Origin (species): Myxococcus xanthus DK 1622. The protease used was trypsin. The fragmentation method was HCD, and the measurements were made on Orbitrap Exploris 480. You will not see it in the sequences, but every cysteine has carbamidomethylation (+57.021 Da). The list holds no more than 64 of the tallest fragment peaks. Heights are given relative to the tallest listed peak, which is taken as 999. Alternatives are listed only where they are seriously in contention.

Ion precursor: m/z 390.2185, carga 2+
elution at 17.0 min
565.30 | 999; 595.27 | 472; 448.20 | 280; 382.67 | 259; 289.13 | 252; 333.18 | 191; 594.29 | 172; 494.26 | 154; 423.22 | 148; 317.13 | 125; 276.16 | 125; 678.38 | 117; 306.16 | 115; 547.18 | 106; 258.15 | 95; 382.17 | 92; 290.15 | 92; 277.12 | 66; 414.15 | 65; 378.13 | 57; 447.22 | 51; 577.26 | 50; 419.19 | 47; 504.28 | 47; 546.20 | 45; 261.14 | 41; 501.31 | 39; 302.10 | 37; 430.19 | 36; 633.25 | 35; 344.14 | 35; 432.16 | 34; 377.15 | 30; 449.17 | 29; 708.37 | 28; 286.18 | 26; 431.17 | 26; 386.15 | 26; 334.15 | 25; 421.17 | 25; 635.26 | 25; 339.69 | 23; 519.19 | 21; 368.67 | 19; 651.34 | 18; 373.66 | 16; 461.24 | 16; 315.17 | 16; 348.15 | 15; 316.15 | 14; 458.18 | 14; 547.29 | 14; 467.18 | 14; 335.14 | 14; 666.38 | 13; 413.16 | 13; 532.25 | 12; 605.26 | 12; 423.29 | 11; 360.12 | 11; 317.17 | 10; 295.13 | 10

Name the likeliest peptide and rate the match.
TLAAFEK
Match confidence: high
Close rivals: none found

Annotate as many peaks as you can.
258.15 -> y2-H2O | 276.16 -> y2 | 286.18 -> b3 | 290.15 -> internal AAF | 339.69 -> y6 2+ | 348.15 -> internal AFE | 419.19 -> internal AAFE | 423.22 -> y3 | 494.26 -> y4 | 504.28 -> b5 | 547.29 -> y5-H2O | 565.30 -> y5 | 678.38 -> y6

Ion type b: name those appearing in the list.
b3 and b5.

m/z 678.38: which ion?
Ion: y6. m/z: 678.38. Corresponds to the last 6 residues (LAAFEK), charge 1+.